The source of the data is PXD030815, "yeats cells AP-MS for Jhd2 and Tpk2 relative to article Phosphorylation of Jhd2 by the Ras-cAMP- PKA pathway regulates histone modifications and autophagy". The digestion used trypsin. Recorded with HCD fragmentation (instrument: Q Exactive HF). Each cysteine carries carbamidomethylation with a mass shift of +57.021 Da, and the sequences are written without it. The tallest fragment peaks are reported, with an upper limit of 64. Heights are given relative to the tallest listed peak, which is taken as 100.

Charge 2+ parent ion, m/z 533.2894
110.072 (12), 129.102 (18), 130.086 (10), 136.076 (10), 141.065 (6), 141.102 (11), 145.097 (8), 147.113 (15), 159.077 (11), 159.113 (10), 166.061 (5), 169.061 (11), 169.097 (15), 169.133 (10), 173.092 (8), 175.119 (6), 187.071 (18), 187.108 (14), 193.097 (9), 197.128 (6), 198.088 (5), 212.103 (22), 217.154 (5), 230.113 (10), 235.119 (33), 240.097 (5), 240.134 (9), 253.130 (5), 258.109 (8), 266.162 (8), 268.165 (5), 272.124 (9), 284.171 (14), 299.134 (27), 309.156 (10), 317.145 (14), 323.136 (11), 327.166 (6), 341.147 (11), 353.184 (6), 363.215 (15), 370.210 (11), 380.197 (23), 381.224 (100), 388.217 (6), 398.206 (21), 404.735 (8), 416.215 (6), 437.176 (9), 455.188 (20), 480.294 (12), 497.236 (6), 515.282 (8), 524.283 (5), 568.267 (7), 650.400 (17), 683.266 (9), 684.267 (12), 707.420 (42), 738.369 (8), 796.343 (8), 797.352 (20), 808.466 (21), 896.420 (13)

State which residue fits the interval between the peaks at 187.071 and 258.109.
The two peaks differ by 71.038; this matches alanine (A), residue mass 71.037.

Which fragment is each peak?
m/z 147.11: y1 +K
m/z 284.17: y2 +H
m/z 381.22: y3 +P
m/z 480.29: y4 +V
m/z 650.40: y6 +GL
m/z 707.42: y7 +G
m/z 808.47: y8 +T
m/z 404.74: y8++
m/z 187.07: b2 +EG
m/z 258.11: b3 +A
m/z 129.10: y1-H2O
m/z 130.09: y1-NH3
m/z 266.16: y2-H2O
m/z 363.22: y3-H2O
m/z 169.06: b2-H2O
m/z 240.10: b3-H2O
m/z 341.15: b4-H2O
m/z 455.19: b6-H2O
m/z 568.27: b7-H2O
m/z 159.08: a2
m/z 230.11: a3
m/z 524.28: prec-H2O++
m/z 145.10: AT-CO internal
m/z 169.13: VP-CO internal
m/z 173.09: AT internal
m/z 197.13: VP internal
m/z 235.12: PH internal
m/z 110.07: imm(H)

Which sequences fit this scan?
EGATGGLVPHK
Assignment confidence: near certain

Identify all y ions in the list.
y1, y2, y3, y4, y6, y7 and y8.

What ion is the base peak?
The m/z 381.224 peak is y3, meaning the last 3 residues (PHK), charge 1+.

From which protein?
Glucose-6-phosphate isomerase (PGI1, P12709), residues 457 to 467.

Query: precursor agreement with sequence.
m/z calculated: 533.2880. Resulting error: +2.6 ppm.